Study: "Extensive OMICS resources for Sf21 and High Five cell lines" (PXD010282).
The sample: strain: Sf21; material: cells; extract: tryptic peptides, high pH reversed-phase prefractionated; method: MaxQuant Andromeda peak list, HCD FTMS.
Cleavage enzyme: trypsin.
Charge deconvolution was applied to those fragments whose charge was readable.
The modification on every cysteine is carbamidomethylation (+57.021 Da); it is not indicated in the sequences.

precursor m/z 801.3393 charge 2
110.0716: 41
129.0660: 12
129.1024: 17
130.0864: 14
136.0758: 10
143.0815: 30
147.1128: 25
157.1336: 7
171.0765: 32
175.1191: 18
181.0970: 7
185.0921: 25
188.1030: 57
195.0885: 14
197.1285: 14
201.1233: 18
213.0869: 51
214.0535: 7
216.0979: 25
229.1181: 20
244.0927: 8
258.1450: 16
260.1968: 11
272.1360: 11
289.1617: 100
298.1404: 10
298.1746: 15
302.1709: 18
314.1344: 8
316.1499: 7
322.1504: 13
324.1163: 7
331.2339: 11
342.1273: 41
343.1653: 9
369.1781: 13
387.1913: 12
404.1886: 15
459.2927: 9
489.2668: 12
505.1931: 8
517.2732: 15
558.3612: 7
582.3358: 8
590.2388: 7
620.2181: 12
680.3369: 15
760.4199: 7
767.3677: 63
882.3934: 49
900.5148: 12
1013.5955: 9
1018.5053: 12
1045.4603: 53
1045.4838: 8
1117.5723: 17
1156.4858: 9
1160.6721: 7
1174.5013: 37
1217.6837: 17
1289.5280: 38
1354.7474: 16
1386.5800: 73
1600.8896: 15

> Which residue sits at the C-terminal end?
That is arginine (R).

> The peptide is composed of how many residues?
Number of residues: 13.

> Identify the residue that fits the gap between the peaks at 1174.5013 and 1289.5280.
The distance between the peaks is 115.0267, which fits the residue mass of aspartate (D), 115.0269.

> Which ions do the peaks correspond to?
175.1191	y1
289.1617	y2
404.1886	y3
517.2732	y4
680.3369	y5
767.3677	y6
882.3934	y7
1045.4603	y8
1174.5013	y9
1289.5280	y10
1386.5800	y11
216.0979	b2
272.1360	y2-NH3
1156.4858	y9-H2O
188.1030	a2
185.0921	int(PD-CO)
201.1233	int(LD-CO)
213.0869	int(PD)
229.1181	int(LD)
314.1344	int(TPD)
324.1163	int(PDE-H2O)
342.1273	int(PDE)
505.1931	int(PDEY)
620.2181	int(PDEYD)
136.0758	imm. Y

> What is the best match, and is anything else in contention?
{"NTPDEYDSYLDNR": "confident"}

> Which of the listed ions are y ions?
y1, y2, y3, y4, y5, y6, y7, y8, y9, y10 and y11.

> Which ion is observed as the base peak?
Ion y2 is the peak at m/z 289.1617: the last 2 residues (NR), charge 1+.